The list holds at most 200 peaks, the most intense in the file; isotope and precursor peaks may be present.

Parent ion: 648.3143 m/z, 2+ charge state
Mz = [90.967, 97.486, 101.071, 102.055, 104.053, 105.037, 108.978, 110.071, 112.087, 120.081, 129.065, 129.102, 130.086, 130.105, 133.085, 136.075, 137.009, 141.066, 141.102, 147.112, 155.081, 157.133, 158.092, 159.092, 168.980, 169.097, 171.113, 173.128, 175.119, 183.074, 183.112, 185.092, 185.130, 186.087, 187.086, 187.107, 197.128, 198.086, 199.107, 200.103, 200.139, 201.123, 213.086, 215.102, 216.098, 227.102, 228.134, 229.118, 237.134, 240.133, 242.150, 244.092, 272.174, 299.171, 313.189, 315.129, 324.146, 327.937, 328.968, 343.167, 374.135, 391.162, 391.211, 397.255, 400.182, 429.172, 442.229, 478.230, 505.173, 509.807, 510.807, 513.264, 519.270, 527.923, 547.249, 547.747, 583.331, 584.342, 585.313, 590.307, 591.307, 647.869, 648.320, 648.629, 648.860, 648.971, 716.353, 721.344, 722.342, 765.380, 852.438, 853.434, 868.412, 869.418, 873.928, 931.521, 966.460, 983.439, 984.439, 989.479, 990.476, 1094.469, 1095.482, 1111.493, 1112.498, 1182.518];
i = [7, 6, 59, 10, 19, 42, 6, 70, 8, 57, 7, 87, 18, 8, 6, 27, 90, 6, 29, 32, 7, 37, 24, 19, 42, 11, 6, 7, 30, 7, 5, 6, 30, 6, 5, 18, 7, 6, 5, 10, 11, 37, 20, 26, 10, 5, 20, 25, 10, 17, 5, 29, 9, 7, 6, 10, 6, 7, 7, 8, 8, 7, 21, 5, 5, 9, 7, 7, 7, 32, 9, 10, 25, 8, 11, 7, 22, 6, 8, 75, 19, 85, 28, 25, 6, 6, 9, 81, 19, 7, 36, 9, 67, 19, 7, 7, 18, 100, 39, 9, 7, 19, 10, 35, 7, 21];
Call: LAQDFMAQCLR
Confidence: 0.99
Other contenders: none close
Precursor error: -1.7 ppm
Matched intensity: 40%
Bond coverage: 9 of 10
Neutral mass: 1294.614 Da
Explained peaks: 101.07 (imm(Q)), 104.05 (imm(M)), 112.09 (imm(R-NH3)), 120.08 (imm(F)), 157.13 (a2), 158.09 (y1-NH3), 175.12 (y1), 185.13 (b2), 313.19 (b3), 315.13 (internal AQD), 391.16 (internal QDF), 391.21 (y3), 519.27 (y4), 547.25 (y9-H2O^2), 547.75 (y9-H2O^2 iso1), 590.31 (y5), 591.31 (y5 iso1), 721.34 (y6), 722.34 (y6 iso1), 868.41 (y7), 869.42 (y7 iso1), 983.44 (y8), 984.44 (y8 iso1), 1094.47 (y9-NH3), 1111.49 (y9), 1112.50 (y9 iso1), 1182.52 (y10)

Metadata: Species in the dataset: Macaca mulatta and Rattus norvegicus. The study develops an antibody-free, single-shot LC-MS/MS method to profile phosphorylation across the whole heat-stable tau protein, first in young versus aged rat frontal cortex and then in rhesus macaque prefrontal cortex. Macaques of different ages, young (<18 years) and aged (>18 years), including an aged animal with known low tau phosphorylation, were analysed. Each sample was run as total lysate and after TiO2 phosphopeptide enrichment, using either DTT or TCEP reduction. Experimental condition: material: dorsolateral prefrontal cortex; time: 25.3 years of age; age group: aged; extract: heat-stable fraction, total lysate (unenriched). The enzyme used for digestion was trypsin. Instrument | Q Exactive.